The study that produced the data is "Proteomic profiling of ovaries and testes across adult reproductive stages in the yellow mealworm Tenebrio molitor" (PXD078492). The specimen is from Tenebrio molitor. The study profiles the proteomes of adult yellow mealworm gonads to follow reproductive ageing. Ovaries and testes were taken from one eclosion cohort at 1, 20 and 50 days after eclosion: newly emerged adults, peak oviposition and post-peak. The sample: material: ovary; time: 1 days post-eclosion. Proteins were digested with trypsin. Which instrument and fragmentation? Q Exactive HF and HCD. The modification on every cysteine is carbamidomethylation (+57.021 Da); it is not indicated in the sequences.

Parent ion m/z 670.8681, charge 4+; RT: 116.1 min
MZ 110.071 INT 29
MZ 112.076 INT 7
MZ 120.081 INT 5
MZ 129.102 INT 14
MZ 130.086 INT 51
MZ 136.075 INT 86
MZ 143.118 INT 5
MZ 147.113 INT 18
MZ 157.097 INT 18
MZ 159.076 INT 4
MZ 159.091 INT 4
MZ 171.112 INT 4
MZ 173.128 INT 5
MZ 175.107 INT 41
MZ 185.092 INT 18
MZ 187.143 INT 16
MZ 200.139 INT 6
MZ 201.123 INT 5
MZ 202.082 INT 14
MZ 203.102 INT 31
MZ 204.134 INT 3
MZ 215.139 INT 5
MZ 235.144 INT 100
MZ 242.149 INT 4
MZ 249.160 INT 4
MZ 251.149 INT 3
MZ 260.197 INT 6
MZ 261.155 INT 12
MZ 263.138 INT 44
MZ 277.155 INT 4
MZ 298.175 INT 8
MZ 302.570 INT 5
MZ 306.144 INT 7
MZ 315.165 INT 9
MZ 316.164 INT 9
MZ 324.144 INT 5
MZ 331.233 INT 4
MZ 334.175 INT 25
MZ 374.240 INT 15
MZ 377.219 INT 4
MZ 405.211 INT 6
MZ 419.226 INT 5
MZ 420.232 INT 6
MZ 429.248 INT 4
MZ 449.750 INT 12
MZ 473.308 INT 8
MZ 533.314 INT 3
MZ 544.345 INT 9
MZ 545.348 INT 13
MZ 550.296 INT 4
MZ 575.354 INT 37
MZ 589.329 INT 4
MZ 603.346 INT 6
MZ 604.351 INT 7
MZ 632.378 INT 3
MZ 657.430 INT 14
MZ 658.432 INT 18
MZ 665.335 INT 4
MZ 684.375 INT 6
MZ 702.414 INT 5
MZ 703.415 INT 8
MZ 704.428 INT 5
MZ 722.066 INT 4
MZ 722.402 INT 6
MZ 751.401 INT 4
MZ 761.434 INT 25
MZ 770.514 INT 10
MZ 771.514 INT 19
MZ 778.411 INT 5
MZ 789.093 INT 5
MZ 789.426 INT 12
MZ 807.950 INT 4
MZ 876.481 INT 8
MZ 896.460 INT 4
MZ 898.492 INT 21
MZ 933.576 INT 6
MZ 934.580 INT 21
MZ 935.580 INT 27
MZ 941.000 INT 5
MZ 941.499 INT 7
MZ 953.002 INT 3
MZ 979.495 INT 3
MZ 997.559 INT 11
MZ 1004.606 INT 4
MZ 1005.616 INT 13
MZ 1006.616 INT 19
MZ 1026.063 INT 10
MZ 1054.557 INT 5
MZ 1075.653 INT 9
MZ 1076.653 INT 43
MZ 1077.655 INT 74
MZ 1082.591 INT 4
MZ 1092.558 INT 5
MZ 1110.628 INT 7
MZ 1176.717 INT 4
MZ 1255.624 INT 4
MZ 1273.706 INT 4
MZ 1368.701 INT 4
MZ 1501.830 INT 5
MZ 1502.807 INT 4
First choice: TTLSNLGLEHLDLYLVHWPFALK
Estimated confidence: 99%
Molecular formula: C128H194N30O33; Theoretical neutral mass: 2679.4425 Da; Precursor mass error: +0.3 ppm; Intensity explained: 42%; Bonds covered: 17 of 22; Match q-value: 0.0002; Species: Tenebrio molitor; Order not shown by the fragments: S4-N5, G7-L8, D12-L13, P19-F20
Assigned peaks: imm. H = 110.071 | imm. F = 120.081 | y1-H2O = 129.102 | y1-NH3 = 130.086 | imm. Y = 136.075 | y1 = 147.113 | imm. W = 159.091 | a2 = 175.107 | b2-H2O = 185.092 | b2 = 203.102 | y2 = 260.197 | b3-H2O = 298.175 | LSN internal = 315.165 | PFA internal = 316.164 | y3 = 331.233 | PFAL internal = 429.248 | y7++ = 449.750 | y5 = 575.354 | y17+++ = 684.375 | y18+++ = 722.066 | y18+++ 13C = 722.402 | y12++ = 751.401 | y6 = 761.434 | y20+++ = 789.093 | y20+++ 13C = 789.426 | y13++ = 807.950 | y14++ = 876.481 | y7 = 898.492 | y15++ = 941.000 | y15++ 13C = 941.499 | y8 = 997.559 | y17++ = 1026.063 | y18++ = 1082.591 | y9 = 1110.628 | y10 = 1273.706 | y12 = 1501.830
Further peaks fit a co-eluting peptide: YVAAYLLAVLGGK, 2+, precursor 669.39. Ions: y2 = 204.134 | y3 = 261.155 | b2 = 263.138 | b3 = 334.175 | y4 = 374.240 | b4 = 405.211 | y5 = 473.308 | y6 = 544.345 | y7 = 657.430 | y8 = 770.514 | y9 = 933.576 | y10 = 1004.606 | y11 = 1075.653